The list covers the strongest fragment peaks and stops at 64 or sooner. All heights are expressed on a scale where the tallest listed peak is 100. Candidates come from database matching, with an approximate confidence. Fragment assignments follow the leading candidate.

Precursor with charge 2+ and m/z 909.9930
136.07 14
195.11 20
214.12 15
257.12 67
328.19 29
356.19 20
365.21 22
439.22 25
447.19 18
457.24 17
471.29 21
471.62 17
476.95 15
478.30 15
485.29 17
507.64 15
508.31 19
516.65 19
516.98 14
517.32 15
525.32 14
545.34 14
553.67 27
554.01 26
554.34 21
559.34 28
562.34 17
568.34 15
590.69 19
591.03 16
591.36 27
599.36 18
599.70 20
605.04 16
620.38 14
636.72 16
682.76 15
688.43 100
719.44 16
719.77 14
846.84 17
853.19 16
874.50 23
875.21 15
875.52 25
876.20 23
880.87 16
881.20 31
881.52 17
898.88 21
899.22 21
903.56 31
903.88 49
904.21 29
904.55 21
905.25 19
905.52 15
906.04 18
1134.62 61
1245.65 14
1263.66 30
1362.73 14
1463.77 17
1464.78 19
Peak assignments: 365.21 y_3, 478.30 y_4, 688.43 y_6, 874.50 y_7, 1134.62 y_9, 1263.66 y_10, 1362.73 y_11, 1463.77 y_12, 257.12 b_3, 356.19 b_4, 1245.65 y_10-H2O, 439.22 b_5-H2O, 328.19 a_4, 447.19 int. PYW, 471.29 int. PLLF, 136.07 imm(Y), 1464.78 y_12 isotope
Possible peptides: {"AANVTVEPYWPLLFAK": "almost certain, 99%"}
Modifications: none | Elemental formula: C89H131N19O22 | Backbone bonds with an ion: 9 of 15

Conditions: The study identifies Nicotiana benthamiana proteins that bind RNA fragments or signal sequences involved in selective small-RNA accumulation. RNA baits were used to trap interacting proteins, which were then identified by LC-MS/MS. Sample conditions: organism: Nicotiana benthamiana. The sample was digested using trypsin. The fragmentation method was HCD, and the measurements were made on Orbitrap Exploris 480.